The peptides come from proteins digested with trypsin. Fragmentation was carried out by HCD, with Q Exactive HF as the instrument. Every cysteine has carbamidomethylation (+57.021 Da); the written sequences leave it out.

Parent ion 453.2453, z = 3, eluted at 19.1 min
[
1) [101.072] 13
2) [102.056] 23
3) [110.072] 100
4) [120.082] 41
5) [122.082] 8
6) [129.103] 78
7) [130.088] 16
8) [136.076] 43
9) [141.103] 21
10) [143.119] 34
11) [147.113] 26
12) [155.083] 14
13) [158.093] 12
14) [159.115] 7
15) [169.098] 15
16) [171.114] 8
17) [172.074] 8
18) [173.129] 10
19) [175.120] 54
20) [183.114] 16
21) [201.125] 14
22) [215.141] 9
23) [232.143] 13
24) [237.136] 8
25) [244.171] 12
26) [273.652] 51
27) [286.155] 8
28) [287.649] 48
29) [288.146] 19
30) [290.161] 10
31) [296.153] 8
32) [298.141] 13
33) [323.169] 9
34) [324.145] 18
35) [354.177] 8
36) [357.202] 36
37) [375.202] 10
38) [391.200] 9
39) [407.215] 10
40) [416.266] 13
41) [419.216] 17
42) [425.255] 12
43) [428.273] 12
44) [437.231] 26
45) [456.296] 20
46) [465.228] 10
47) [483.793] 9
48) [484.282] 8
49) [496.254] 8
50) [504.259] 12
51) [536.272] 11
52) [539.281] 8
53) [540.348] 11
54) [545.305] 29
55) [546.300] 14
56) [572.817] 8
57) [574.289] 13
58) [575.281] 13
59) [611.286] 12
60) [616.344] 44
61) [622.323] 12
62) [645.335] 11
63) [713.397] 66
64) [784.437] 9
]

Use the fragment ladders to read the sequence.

The precursor m/z of 453.2453 at charge 3+ translates to a neutral mass of 1356.714 Da.

y series, read from the C-terminus, starting from water plus a proton (19.018):
y1 175.120: +156.102 = R
y3 416.266: +241.146 = a gap that may be L/I + Q (this step gives no order)
y4 545.305: +129.039 = E
y5 616.344: +71.039 = A
y6 713.397: +97.053 = P
y7 784.437: +71.040 = A
From the end of the y ladder to the whole peptide (MH+): 573.28 = a gap that this step does not resolve

b ions: N-terminus first, starting mass one proton (1.007):
b2 324.145: +323.138 = a gap that may be H + W (this step gives no order)
b3 437.231: +113.086 = L/I
b4 574.289: +137.058 = H
b5 645.335: +71.046 = A

Partial sequence: {323.138}LHAPAE{241.146}R. Any L could be I.

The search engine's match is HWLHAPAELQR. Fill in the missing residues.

HW accounts for the 323.138 gap (calc. 323.138).
LQ accounts for the 241.146 gap (calc. 241.143).
Whole peptide: calculated 1356.705 Da, measured 1356.714.

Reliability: 99%
Annotated peaks: y1+ at 175.120, y3+ at 416.266, y4+ at 545.305, y5+ at 616.344, y6+ at 713.397, y6++ at 357.202, y7+ at 784.437, b2+ at 324.145, b3+ at 437.231, b4+ at 574.289, b4++ at 287.649, b5+ at 645.335, b5++ at 323.169, b7++ at 407.215, y1-NH3+ at 158.093, y2-NH3+ at 286.155, b3-H2O+ at 419.216, a2+ at 296.153, a4+ at 546.300, internal AP-CO at 141.103, internal AP at 169.098, internal PAE at 298.141, internal PAELQ at 539.281, Q immonium at 101.072, E immonium at 102.056, H immonium at 110.072